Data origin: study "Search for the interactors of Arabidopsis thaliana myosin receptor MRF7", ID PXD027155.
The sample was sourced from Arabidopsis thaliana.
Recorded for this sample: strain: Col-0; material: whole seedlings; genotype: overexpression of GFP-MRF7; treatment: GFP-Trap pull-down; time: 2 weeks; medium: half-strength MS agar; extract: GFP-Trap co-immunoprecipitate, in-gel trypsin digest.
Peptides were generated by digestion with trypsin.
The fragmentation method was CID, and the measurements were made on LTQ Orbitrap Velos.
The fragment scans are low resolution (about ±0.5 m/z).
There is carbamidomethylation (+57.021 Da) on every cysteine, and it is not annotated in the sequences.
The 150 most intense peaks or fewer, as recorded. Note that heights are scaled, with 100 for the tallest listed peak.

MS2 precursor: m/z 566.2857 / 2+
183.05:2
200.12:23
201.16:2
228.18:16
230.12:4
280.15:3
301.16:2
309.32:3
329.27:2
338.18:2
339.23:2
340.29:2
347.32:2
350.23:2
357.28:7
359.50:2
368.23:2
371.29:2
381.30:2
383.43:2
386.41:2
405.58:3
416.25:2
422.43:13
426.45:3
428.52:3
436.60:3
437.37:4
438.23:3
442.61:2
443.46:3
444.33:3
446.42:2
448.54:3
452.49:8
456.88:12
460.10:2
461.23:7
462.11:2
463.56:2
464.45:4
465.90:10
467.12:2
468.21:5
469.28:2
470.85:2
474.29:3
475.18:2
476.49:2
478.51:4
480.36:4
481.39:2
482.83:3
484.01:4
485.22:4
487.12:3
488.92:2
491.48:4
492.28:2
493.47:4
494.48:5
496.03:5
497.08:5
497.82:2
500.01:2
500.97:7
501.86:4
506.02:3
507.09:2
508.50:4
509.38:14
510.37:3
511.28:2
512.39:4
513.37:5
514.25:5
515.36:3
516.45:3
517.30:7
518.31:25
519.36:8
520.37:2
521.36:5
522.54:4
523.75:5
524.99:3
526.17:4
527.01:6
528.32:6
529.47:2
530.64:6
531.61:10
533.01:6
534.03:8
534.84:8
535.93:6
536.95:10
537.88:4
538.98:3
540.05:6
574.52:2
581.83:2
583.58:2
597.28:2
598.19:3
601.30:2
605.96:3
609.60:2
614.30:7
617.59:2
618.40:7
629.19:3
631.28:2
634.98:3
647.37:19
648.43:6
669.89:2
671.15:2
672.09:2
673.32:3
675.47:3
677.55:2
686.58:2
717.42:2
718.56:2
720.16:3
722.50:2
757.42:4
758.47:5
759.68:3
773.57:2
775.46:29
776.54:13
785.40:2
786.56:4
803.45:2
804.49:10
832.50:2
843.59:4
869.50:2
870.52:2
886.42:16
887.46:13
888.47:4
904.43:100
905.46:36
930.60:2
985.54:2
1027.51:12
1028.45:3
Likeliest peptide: NIEQEGNTVK - 99%
PTMs: none | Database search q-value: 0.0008 | Source protein: Lipoxygenase 2, chloroplastic (LOX2, P38418) | Residues: 58-67 | Taxon: Arabidopsis thaliana | Precursor neutral mass: 1130.557 Da | Cleavage: one end was not made by the enzyme
Annotated peaks: y8+ at 904.43, y8+ iso1 at 905.46, y7+ at 775.46, y5+ at 518.31, a2+ at 200.12, y6+ at 647.37, b2+ at 228.18, b8+ at 886.42, y9++ at 509.38, y7+ iso1 at 776.54, y5+ iso1 at 519.36, y4+ at 461.23, b5+ at 614.30, b3+ at 357.28, y6+ iso1 at 648.43, b4-NH3+ at 468.21, b4+ at 485.22, y3+ at 347.32, b5-NH3+ at 597.28, b7+ at 785.40, y4+ iso1 at 462.11